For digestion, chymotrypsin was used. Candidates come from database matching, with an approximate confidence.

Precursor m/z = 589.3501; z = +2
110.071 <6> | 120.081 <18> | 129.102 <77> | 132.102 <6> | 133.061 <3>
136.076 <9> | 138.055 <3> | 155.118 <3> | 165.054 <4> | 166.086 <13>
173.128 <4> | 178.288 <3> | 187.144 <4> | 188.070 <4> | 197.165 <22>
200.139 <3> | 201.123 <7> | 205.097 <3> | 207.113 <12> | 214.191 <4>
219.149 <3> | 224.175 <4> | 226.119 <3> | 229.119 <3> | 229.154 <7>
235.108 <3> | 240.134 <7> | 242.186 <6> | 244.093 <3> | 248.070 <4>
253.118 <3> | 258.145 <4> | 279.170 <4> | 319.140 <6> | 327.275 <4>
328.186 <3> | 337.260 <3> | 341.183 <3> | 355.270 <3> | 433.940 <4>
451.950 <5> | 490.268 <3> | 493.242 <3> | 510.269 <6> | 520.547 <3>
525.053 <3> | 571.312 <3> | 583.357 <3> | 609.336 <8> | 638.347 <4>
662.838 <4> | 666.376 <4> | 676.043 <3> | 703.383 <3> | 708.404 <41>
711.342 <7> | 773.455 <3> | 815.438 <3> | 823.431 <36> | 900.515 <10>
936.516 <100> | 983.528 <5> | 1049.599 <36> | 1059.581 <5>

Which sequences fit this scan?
{"KILDVVRTAY": "very high"}

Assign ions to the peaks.
imm(Y)	136.076
internal LD-CO	201.123
a2	214.191
b2-H2O	224.175
internal LD	229.119
y2-H2O	235.108
b2	242.186
y2	253.118
a3	327.275
internal LDV	328.186
b3-H2O	337.260
b3	355.270
y4-NH3	493.242
y4	510.269
y5	609.336
y6	708.404
y7	823.431
y8	936.516
y9	1049.599

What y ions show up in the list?
y2, y4, y5, y6, y7, y8 and y9.

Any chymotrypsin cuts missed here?
1 altogether: after L3.

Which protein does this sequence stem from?
Trifunctional enzyme subunit alpha, mitochondrial (ech-1.2, Q9GYT0), residues 322 to 331; it is shared, with other genes numbering 1.

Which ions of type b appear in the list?
b2 and b3.